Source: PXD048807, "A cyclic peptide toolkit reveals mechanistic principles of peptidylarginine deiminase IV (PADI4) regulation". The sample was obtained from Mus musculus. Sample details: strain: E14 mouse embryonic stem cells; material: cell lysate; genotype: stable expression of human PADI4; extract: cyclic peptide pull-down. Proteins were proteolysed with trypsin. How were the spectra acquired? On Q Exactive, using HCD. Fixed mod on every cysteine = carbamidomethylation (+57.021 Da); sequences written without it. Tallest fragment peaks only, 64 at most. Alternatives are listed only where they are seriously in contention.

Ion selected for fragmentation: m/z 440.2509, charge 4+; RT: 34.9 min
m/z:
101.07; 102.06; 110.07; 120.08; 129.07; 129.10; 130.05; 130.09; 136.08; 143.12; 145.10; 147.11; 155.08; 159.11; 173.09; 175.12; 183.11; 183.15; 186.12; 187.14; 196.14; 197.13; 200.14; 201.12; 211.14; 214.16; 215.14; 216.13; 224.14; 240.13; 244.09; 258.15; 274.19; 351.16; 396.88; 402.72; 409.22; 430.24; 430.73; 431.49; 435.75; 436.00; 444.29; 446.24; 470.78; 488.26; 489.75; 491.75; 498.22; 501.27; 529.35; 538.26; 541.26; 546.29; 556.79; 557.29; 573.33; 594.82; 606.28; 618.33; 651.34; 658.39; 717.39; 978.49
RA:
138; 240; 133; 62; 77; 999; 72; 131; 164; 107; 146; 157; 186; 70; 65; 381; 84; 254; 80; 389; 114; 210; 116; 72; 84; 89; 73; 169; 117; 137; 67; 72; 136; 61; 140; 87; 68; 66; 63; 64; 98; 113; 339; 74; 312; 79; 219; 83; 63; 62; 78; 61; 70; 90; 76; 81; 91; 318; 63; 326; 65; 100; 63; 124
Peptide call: QLISKPLSSSVSNNKR
How sure: 0.99
Modifications: none | Calculated monoisotopic mass: 1756.9795 Da | Share of listed intensity explained: 26% | Backbone bonds with an ion: 8 of 15 | Protein match: YTH domain-containing protein 1 (Ythdc1, E9Q5K9) | Protein positions: 68-83 | Neutral mass: 1756.974 Da
Annotation: 175.12 [y1], 618.33 [y5], 717.39 [y6], 402.72 [y7^2+], 446.24 [y8^2+], 978.49 [y9], 489.75 [y9^2+], 546.29 [y10^2+], 594.82 [y11^2+], 396.88 [y11^3+], 224.14 [b2-H2O], 101.07 [a1], 214.16 [a2], 435.75 [precursor-H2O^4+], 436.00 [precursor-NH3^4+]